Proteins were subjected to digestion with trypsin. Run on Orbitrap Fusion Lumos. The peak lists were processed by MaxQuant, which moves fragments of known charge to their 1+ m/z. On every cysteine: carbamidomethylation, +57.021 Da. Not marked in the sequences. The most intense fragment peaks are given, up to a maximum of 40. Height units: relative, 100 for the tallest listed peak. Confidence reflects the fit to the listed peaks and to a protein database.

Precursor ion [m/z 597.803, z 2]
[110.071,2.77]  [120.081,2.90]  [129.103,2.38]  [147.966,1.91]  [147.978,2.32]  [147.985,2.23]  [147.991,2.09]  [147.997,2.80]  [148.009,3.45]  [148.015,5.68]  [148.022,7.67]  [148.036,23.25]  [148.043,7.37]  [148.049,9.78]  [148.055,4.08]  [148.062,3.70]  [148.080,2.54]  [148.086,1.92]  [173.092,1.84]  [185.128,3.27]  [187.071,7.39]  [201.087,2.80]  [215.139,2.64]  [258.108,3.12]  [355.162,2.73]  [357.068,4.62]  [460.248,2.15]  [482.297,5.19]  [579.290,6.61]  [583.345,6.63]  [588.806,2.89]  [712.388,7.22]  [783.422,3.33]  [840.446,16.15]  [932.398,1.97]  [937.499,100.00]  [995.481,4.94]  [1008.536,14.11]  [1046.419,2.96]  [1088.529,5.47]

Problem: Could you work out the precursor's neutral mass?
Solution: The expression (m/z − 1.00728) × 2 evaluates to 1193.591 Da.

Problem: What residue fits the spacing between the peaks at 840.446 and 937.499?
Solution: That is a gap of 97.053, so it matches proline (P) (residue mass 97.053).

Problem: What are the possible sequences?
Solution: GEAPGAETPSLR(+10)
Estimated confidence: 99%

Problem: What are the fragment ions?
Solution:
m/z 173.092: internal EA-CO
m/z 185.128: y1
m/z 187.071: b2
m/z 201.087: internal EA
m/z 258.108: b3
m/z 355.162: b4
m/z 460.248: y9-H2O++
m/z 482.297: y4
m/z 583.345: y5
m/z 712.388: y6
m/z 783.422: y7
m/z 840.446: y8
m/z 937.499: y9
m/z 1008.536: y10